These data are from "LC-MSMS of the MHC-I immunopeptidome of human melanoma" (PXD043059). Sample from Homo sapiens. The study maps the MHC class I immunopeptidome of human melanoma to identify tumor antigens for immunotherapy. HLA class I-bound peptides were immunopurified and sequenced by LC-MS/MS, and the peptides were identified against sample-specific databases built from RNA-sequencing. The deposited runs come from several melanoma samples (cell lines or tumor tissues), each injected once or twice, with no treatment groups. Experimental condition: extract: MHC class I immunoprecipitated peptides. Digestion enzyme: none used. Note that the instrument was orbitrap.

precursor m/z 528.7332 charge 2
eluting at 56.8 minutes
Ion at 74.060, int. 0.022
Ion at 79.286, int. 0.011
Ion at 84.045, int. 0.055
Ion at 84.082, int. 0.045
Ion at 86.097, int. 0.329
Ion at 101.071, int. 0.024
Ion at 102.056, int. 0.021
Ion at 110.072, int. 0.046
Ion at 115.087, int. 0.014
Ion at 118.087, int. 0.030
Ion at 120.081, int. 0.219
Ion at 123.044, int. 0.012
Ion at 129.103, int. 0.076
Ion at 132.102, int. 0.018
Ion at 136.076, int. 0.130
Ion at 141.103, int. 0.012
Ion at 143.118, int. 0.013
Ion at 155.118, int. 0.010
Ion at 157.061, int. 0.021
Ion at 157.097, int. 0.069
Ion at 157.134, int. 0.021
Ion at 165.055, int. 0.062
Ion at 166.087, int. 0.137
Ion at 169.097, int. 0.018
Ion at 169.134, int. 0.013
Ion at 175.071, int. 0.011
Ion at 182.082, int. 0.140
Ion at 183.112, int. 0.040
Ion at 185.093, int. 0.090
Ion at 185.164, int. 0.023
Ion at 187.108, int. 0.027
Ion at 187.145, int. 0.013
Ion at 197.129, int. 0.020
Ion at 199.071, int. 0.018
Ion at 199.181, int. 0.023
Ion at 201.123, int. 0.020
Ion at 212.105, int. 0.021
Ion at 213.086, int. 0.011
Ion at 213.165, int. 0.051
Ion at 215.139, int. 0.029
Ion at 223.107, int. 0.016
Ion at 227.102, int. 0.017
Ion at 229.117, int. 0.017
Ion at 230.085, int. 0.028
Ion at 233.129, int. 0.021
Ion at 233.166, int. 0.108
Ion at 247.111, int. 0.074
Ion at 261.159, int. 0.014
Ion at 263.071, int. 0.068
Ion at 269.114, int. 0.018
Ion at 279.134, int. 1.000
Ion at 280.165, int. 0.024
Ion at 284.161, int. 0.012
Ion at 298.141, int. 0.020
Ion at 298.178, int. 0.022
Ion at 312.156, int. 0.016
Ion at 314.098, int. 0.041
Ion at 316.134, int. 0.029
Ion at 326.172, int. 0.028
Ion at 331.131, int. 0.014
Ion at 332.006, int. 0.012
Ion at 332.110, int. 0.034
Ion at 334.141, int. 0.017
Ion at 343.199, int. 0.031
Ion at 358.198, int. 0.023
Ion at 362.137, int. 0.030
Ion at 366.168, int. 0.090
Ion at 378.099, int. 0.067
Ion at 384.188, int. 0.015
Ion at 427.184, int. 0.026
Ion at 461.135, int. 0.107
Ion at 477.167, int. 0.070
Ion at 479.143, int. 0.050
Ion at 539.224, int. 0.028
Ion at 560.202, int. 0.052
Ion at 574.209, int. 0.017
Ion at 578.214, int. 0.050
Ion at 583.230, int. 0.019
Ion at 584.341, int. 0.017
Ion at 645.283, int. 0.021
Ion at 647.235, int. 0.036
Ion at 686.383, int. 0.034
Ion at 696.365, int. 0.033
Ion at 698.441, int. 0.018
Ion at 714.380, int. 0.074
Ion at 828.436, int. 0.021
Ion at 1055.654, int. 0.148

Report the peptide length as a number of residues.
Number of residues: 9.

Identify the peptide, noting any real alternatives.
VM(ox)DDTISPY [99%]

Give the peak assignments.
74.060 [imm. T], 86.097 [imm. L/I], 136.076 [imm. Y], 157.097 [int(SP-CO)], 182.082 [y1], 183.112 [b2-CH4SO], 185.093 [int(SP)], 187.145 [int(TI-CO)], 197.129 [int(TI-H2O)], 201.123 [int(IS)], 215.139 [int(TI)], 247.111 [b2], 263.071 [int(M(ox)D)], 279.134 [y2], 280.165 [int(ISP-H2O)], 298.141 [b3-CH4SO], 298.178 [int(ISP)], 314.098 [int(DDT-H2O)], 332.110 [int(DDT)], 334.141 [a3], 362.137 [b3], 366.168 [y3], 378.099 [int(M(ox)DD)], 477.167 [b4], 479.143 [int(M(ox)DDT)], 560.202 [b5-H2O], 578.214 [b5]

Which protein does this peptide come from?
Sphingolipid delta(4)-desaturase DES1 (DEGS1, O15121), residues 301 to 309.

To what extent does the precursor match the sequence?
+3.5 ppm, based on a calculated m/z of 528.7313.

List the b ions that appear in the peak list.
b2, b3, b4 and b5.